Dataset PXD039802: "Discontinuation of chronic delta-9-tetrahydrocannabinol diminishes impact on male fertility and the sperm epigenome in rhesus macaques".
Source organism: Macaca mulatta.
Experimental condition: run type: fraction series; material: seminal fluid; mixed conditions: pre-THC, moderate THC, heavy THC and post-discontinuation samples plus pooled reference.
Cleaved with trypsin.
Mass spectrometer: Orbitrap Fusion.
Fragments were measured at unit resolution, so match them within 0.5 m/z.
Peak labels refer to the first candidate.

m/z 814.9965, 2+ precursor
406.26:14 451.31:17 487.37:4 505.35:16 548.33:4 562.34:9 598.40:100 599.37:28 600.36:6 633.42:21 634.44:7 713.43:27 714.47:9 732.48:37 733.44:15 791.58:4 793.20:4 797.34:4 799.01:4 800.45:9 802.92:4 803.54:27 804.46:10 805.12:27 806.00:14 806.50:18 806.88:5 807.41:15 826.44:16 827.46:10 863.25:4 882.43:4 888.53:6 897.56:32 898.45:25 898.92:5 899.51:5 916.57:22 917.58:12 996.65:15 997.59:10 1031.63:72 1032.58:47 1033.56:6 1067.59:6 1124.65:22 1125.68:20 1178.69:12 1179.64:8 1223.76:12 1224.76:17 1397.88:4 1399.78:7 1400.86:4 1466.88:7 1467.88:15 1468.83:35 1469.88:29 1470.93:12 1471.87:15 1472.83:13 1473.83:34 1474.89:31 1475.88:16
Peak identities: y(1) +K[TMTpro] = 451.31, y(2) +F = 598.40, y(3) +D = 713.43, y(4) +L = 826.44, y(5) +A = 897.56, y(6) +V = 996.65, y(7) +A = 1067.59, y(8) +G = 1124.65, y(9) +V = 1223.76, b(1) +[TMTpro]-T = 406.26, b(2) +V = 505.35, b(3) +G = 562.34, b(4) +A = 633.42, b(5) +V = 732.48, b(6) +A = 803.54, b(7) +L = 916.57, b(8) +D = 1031.63, b(9) +F = 1178.69, b(2)-H2O = 487.37, a(7) = 888.53, y(2) isotope = 599.37, b(4) isotope = 634.44, b(5) isotope = 733.44, b(6) isotope = 804.46, y(4) isotope = 827.46, b(7) isotope = 917.58, y(6) isotope = 997.59, b(8) isotope = 1032.58, b(9) isotope = 1179.64
Best hit: [TMTpro]-TVGAVALDFK[TMTpro]
Posterior probability: 99%
Modifications: a TMTpro tag on the N-terminus and a TMTpro tag on K10
Calculated mass: 1627.9794 Da
Matched intensity: 59%
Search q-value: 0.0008
Neutral mass: 1627.978 Da
Cleavage: one end was not made by the enzyme
Residues whose order the peaks leave open: none